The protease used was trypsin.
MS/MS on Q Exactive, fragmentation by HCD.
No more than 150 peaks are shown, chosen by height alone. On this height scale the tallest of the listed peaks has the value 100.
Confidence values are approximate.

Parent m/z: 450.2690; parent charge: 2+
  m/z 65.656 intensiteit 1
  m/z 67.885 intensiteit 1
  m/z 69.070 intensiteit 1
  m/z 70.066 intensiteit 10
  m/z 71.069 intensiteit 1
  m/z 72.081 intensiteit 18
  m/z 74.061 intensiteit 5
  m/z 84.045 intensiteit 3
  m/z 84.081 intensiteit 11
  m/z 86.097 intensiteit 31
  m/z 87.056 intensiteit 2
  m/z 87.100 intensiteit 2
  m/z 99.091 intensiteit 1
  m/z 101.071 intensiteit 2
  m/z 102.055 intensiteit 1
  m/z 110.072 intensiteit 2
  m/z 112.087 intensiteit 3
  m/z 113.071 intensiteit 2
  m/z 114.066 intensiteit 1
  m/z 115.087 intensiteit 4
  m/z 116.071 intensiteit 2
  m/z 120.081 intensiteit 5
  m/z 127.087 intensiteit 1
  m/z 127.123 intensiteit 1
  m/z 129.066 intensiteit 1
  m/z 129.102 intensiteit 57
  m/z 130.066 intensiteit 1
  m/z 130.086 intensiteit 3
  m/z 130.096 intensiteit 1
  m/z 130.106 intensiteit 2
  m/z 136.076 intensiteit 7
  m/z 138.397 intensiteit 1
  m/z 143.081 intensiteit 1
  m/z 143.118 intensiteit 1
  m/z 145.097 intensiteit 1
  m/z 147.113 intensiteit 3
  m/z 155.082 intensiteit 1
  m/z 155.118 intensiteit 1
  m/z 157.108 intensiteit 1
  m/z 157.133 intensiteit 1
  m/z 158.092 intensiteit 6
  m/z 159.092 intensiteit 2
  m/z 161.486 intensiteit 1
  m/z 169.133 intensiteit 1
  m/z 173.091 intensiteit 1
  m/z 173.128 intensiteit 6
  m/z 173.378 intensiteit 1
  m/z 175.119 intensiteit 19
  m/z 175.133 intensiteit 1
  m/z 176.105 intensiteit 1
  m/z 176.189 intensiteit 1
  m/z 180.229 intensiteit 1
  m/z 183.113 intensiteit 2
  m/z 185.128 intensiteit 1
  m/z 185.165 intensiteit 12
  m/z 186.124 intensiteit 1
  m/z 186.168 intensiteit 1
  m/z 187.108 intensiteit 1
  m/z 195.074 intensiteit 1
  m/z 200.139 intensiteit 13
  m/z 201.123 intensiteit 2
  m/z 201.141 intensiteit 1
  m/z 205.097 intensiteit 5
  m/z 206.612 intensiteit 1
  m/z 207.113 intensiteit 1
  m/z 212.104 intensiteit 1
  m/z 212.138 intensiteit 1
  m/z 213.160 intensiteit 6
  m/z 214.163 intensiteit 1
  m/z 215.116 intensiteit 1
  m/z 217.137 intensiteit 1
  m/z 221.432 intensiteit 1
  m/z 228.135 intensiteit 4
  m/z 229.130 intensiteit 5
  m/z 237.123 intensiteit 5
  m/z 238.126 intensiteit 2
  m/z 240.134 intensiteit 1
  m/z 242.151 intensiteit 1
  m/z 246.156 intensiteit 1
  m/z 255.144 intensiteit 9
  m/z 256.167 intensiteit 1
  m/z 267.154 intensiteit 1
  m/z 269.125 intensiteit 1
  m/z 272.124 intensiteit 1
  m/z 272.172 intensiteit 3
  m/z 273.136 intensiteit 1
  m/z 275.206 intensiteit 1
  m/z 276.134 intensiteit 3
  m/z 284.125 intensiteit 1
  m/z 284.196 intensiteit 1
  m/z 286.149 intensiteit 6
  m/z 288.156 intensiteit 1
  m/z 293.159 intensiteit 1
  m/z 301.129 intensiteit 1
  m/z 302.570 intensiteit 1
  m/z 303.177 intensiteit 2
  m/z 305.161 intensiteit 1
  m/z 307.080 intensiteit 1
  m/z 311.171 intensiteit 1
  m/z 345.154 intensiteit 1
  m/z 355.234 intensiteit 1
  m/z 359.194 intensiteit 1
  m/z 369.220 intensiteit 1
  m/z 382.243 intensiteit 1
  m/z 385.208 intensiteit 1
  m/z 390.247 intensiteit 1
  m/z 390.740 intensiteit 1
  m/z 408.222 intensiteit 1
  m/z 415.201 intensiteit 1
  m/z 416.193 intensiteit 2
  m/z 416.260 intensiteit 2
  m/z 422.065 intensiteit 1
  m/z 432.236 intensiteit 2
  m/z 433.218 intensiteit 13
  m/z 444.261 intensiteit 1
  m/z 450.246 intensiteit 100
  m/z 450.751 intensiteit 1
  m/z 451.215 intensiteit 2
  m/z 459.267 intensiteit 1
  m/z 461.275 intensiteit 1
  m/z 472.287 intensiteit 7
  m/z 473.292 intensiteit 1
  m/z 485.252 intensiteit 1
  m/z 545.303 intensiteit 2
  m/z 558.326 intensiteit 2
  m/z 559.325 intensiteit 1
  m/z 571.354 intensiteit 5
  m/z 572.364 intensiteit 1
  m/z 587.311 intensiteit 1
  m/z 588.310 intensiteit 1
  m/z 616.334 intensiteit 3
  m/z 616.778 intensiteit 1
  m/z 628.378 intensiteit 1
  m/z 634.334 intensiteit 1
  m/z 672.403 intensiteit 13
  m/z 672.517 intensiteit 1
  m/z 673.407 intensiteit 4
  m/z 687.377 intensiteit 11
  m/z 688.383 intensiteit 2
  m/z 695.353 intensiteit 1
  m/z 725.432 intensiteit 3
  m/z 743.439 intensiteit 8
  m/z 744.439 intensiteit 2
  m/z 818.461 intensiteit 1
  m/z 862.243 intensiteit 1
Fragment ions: 86.10 -> immonium L/I, 175.12 -> y1, 72.08 -> immonium V, 185.17 -> a2, 687.38 -> y7, 158.09 -> y1-NH3, 286.15 -> y3-NH3, 213.16 -> b2, 112.09 -> immonium R-NH3, 616.33 -> y6, 84.05 -> immonium E-H2O, 303.18 -> y3, 688.38 -> y7 iso1, 87.10 -> immonium L/I iso1, 416.26 -> y4, 545.30 -> y5, 157.11 -> y1-H2O, 102.06 -> immonium E, 272.12 -> int(AAE), 284.20 -> b3, 214.16 -> b2 iso1, 385.21 -> int(LAAE), 355.23 -> b4, 215.12 -> y2-NH3, 242.15 -> int(LAG), 256.17 -> int(LAA), 186.17 -> a2 iso1
Best match: VLAAELAGR - 0.98
Modified residues: none | Chemical formula: C39H70N12O12 | Calculated mass: 898.5236 Da | Explained intensity: 25% | Cleavages seen: 6 of 8 | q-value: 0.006 | Precursor neutral mass: 898.523 Da | Residues whose order the peaks leave open: V1-L2, A7-G8